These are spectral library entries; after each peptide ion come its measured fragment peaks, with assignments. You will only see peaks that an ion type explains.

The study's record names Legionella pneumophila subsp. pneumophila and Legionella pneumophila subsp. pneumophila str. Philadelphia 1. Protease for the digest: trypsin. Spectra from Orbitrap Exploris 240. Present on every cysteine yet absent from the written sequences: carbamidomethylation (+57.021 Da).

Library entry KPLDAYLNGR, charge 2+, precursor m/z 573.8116
136.076:0.153(immonium Y)  175.119:0.130(y_1)
208.146:0.080(b_2-H2O)  209.127:0.068(b_2-NH3)
226.154:0.136(b_2)  232.140:1.000(y_2)
321.229:0.213(b_3-H2O)  326.171:0.180(PLD internal)
339.238:0.134(b_3)  397.206:0.101(PLDA internal)
454.263:0.066(b_4)  525.299:0.071(b_5)
565.306:0.269(precursor-NH3++)  801.446:0.049(b_7)
898.476:0.069(b_8-NH3)
Assignment confidence: high